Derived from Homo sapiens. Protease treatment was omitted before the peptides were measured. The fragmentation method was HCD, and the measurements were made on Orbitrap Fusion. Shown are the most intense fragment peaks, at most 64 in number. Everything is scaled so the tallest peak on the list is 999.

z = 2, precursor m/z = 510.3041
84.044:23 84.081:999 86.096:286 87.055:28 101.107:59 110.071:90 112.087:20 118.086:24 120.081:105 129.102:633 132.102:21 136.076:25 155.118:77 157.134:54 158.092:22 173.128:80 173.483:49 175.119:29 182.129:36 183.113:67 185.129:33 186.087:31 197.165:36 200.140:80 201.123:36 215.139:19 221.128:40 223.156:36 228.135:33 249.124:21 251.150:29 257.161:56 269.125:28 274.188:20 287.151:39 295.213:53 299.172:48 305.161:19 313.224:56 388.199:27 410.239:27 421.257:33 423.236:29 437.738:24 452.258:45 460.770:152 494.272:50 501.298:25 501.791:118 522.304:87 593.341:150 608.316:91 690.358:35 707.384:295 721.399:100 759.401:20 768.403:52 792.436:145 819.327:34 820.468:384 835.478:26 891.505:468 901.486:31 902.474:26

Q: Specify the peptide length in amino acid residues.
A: The peptide is 9 residues long.

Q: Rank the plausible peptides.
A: KALNATFRV - very high

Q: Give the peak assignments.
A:
84.08,immonium K-NH3
86.10,immonium L/I
87.06,immonium N
101.11,a_1
112.09,immonium R-NH3
118.09,y_1
120.08,immonium F
157.13,internal AL-CO
158.09,internal NA-CO
182.13,b_2-H2O
183.11,b_2-NH3
185.13,internal AL
186.09,internal NA
200.14,b_2
221.13,internal TF-CO
228.14,internal LN
249.12,internal TF
257.16,y_2-NH3
274.19,y_2
295.21,b_3-H2O
299.17,internal ALN
313.22,b_3
410.24,b_4-NH3
421.26,y_3
437.74,y_8-NH3^2
501.30,prec-H2O^2
501.79,prec-NH3^2
522.30,y_4
593.34,y_5
690.36,y_6-NH3
707.38,y_6
820.47,y_7
891.51,y_8

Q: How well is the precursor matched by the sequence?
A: We calculate m/z 510.3035, so the error is +1.3 ppm.

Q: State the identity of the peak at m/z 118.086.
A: m/z 118.086 represents y_1, namely the last residue (V), charge 1+.

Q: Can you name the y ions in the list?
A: y1, y2, y3, y4, y5, y6, y7 and y8.

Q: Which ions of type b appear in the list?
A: b2 and b3.